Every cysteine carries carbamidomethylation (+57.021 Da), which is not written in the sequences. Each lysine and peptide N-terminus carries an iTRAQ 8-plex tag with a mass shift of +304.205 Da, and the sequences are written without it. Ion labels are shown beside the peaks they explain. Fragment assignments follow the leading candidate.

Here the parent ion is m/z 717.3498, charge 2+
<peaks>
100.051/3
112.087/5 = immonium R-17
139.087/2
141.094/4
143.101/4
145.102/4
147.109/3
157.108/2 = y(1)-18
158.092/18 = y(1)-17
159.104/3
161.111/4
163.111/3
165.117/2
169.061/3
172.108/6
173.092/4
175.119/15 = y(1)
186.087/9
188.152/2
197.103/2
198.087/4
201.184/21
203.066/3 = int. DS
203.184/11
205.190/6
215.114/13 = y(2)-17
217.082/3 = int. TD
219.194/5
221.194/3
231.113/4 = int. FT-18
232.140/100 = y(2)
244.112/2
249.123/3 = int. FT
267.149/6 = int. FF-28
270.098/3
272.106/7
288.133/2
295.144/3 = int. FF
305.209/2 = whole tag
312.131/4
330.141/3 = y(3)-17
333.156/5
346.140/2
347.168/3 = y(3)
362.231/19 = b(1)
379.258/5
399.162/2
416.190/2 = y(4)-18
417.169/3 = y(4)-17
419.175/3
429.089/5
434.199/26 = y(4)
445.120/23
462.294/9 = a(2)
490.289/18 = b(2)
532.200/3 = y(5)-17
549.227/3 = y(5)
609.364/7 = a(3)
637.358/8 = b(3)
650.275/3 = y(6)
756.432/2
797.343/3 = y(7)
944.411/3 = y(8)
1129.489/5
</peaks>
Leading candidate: GQFFTDSN(+0.98)GR
Chance of being right: 99%
PTMs: deamidation on N8 | Molecular formula: C55[13C]7H92N17[15N]O21 | Calculated monoisotopic mass: 1432.6890 Da | Error: -2.7 ppm | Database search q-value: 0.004

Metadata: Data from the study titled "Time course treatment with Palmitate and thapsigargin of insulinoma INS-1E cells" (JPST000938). The sample comes from Rattus rattus. Conditions of this sample: material: INS-1E insulinoma cells; strain: INS-1E. Cleaved with trypsin. Fragmentation was carried out by HCD, with LTQ Orbitrap Velos as the instrument.